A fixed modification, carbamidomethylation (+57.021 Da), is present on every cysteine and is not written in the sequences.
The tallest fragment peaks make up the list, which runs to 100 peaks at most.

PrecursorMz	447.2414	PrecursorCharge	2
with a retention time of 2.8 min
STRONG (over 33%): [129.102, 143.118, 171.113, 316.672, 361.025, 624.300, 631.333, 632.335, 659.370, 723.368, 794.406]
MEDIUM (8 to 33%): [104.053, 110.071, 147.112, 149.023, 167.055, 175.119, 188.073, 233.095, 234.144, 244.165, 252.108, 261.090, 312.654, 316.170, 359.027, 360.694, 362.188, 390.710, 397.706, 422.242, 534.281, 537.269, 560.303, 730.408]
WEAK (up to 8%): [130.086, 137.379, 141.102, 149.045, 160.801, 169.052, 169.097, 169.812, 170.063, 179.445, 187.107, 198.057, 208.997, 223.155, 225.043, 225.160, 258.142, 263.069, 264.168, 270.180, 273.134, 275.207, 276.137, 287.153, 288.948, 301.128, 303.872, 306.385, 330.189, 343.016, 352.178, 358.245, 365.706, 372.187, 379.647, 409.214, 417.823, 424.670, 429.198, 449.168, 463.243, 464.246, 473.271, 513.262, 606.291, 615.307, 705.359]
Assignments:
M immonium	104.053
y1-H2O	129.102
y1-NH3	130.086
a2	143.118
y1	147.112
internal VS-H2O	169.097
b2	171.113
internal VS	187.107
internal AVS	258.142
internal DM[Oxidation]	263.069
b3	270.180
y2	275.207
internal M[Oxidation]K	276.137
y5++	312.654
y6-CH4SO++	330.189
y3-CH4SO	358.245
y6++	362.188
y7-CH4SO++	365.706
y7++	397.706
y3	422.242
internal VSDM[Oxidation]	449.168
y4-CH4SO	473.271
y4	537.269
y5-CH4SO	560.303
y5-H2O	606.291
y5	624.300
y6-CH4SO	659.370
y6-H2O	705.359
y6	723.368
y7-CH4SO	730.408
y7	794.406
Best hit: VAVSDM[Oxidation]KK
Probability correct: 0.99
Elemental formula: C37H68N10O13S
Theoretical neutral mass: 892.4688 Da
Bonds covered: 7 of 7
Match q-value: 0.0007
Protein match: Cytoplasmic aconitate hydratase (ACO1, P21399)
Measured neutral mass: 892.468 Da
Residues the ladder does not order: none

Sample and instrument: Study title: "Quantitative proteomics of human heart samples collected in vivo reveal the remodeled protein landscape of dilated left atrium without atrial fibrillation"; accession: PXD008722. The sample is from Homo sapiens. Experimental condition: material: right atrium biopsy; clinical group: mitral valve regurgitation; fraction: 4. The protease used was trypsin. The spectra come from Q Exactive, and fragmentation was by HCD.